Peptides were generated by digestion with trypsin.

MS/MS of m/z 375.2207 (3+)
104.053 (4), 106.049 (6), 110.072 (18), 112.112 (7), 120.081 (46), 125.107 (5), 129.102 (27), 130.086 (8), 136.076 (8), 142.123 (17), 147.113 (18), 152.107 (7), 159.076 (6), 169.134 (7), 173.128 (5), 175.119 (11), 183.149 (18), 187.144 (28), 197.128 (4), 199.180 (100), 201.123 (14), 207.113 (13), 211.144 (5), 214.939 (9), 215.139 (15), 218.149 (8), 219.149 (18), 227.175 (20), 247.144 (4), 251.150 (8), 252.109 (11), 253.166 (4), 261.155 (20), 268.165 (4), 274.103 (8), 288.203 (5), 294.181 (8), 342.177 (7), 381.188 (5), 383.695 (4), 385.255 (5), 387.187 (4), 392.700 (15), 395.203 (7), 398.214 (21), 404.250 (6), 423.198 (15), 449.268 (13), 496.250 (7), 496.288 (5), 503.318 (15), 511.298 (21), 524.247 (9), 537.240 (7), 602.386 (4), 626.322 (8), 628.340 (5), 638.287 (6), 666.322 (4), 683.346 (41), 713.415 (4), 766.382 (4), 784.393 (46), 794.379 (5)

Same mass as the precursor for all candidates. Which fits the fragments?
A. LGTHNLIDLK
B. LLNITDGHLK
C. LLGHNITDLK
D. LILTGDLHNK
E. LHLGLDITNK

D

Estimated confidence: almost certain
Fragment matches: 110.072 -> Imm-H; 129.102 -> y1-18; 130.086 -> y1-17; 147.113 -> y1; 159.076 -> internal TG; 187.144 -> internal LT-28; 197.128 -> internal LT-18; 199.180 -> a2; 215.139 -> internal LT; 227.175 -> b2; 251.150 -> internal LH; 252.109 -> internal HN; 261.155 -> y2; 274.103 -> internal TGD; 342.177 -> y6(2+); 381.188 -> y3-17; 383.695 -> y7-18(2+); 387.187 -> internal LTGD; 392.700 -> y7(2+); 398.214 -> y3; 423.198 -> internal GDLH; 511.298 -> y4; 626.322 -> y5; 666.322 -> y6-17; 683.346 -> y6; 766.382 -> y7-18; 784.393 -> y7